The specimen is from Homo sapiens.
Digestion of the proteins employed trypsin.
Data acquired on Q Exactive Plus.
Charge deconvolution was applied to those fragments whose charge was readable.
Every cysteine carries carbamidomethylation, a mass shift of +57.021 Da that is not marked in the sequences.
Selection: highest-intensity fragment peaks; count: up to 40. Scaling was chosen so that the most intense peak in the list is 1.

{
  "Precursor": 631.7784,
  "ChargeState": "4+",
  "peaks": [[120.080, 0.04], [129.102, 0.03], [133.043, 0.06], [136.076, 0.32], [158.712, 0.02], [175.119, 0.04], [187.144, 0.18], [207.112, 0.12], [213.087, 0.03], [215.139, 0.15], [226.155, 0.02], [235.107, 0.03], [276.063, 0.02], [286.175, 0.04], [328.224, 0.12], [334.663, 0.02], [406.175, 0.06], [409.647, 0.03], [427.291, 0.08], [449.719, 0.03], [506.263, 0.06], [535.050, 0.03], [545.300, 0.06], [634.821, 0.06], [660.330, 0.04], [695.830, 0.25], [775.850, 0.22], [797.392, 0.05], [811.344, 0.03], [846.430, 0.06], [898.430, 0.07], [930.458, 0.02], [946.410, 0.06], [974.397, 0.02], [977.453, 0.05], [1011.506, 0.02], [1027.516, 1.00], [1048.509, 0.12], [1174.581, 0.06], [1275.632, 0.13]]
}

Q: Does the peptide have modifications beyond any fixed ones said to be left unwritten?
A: No, none to report.

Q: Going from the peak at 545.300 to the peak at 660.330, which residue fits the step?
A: The gap comes to 115.030. The residue that fits is aspartate (D), residue mass 115.027.

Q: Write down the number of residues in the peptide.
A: 20 residues in total.

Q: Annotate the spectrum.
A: y1 (175.119), y5 (545.300), y6 (660.330), y7 (797.392), y8 (898.430), y8^2+ (449.719), y9 (1011.506), y9^2+ (506.263), y10 (1174.581), y11 (1275.632), y12^2+ (695.830), y13^2+ (775.850), b2 (226.155), b6 (811.344), b6^2+ (406.175), b7 (974.397), a7 (946.410), Imm-F (120.080), Imm-C(cam) (133.043), Imm-Y (136.076)

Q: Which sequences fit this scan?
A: PKFYCDYCDTYLTHDSPSVR
Match probability: 99%

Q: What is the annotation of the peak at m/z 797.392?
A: At m/z 797.392 the ion is y7, which denotes the last 7 residues (HDSPSVR), charge 1+.

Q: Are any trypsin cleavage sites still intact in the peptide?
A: The missed-cleavage count is 1, with no cut after K2.